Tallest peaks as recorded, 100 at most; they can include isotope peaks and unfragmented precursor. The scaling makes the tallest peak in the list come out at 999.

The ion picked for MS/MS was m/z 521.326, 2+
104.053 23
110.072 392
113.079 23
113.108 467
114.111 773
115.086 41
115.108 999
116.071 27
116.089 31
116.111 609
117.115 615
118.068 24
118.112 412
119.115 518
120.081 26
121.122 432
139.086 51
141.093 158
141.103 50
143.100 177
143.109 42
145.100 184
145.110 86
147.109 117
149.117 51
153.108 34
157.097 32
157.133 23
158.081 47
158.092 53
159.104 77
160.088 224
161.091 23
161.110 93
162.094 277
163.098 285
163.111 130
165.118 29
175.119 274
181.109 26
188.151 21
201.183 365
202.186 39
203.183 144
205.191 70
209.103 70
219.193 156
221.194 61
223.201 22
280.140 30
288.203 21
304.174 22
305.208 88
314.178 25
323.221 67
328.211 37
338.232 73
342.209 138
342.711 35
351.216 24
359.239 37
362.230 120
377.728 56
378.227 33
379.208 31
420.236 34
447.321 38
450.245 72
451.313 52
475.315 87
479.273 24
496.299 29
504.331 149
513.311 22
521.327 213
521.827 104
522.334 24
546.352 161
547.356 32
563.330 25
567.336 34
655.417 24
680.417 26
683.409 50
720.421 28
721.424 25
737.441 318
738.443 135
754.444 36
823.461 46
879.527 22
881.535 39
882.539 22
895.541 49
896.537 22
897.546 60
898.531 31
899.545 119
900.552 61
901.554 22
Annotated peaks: 175.12 (y1 +R); 288.20 (y2 +I); 359.24 (y3 +A); 496.30 (y4 +H); 567.34 (y5 +A); 680.42 (y6 +L); 362.23 (b1 +[iTRAQ8plex]-G); 475.32 (b2 +L); 546.35 (b3 +A); 683.41 (b4 +H); 342.21 (b4^2); 754.44 (b5 +A); 377.73 (b5^2); 158.09 (y1-17); 479.27 (y4-17); 447.32 (a2); 655.42 (a4); 521.33 (precursor^2); 280.14 (int AHA); 110.07 (H immonium); 113.11 (reporter); 114.11 (reporter); 115.11 (reporter); 116.11 (reporter); 117.12 (reporter); 118.11 (reporter); 119.12 (reporter); 121.12 (reporter); 342.71 (b4^2 M+1); 378.23 (b5^2 M+1); 521.83 (precursor^2 M+1); 547.36 (b3 M+1)
Best hit: [iTRAQ8plex]-GLAHAIR [high]
Formula: C39[13C]7H80N15[15N]O11
Monoisotopic mass: 1040.6398 Da
Backbone bonds with an ion: 6 of 6
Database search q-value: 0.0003
Order taken from the database: none

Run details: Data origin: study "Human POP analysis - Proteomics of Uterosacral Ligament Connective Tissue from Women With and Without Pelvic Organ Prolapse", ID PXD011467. The sample is from Homo sapiens. Recorded for this sample: material: uterosacral ligament connective tissue. Digest: trypsin. What were the spectra measured on? Q Exactive.